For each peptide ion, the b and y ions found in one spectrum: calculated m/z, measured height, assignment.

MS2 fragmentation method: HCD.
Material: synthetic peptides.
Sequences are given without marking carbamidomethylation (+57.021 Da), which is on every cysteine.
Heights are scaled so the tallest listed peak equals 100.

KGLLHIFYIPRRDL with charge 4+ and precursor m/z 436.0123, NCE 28
(132.102 6) y1
(275.179 10) b5 2+
(299.208 1) b3
(331.721 3) b6 2+
(360.538 2) y8 3+
(398.233 6) y9 3+
(405.255 1) b7 2+
(412.292 8) b4
(443.919 17) y10 3+
(466.769 20) y7 2+
(481.614 10) y11 3+
(519.308 3) y12 3+
(538.316 87) y13 3+
(540.303 100) y8 2+
(549.351 19) b5
(596.846 60) y9 2+
(665.375 15) y10 2+
(721.917 6) y11 2+

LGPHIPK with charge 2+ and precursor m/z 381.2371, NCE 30
(147.113 39) y1
(171.113 29) b2
(244.166 56) y2
(247.658 9) y4 2+
(268.166 8) b3
(296.184 100) y5 2+
(324.695 71) y6 2+
(357.250 17) y3
(405.224 71) b4
(494.309 12) y4
(518.309 37) b5
(591.361 33) y5
(615.361 6) b6
(648.383 58) y6

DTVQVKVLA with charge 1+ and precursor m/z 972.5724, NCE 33
(203.139 3) y2
(217.082 23) b2
(302.207 2) y3
(316.150 36) b3
(430.302 27) y4
(444.209 100) b4
(529.371 8) y5
(543.277 55) b5
(657.429 2) y6
(671.372 7) b6
(770.441 66) b7
(857.545 1) y8
(883.525 14) b8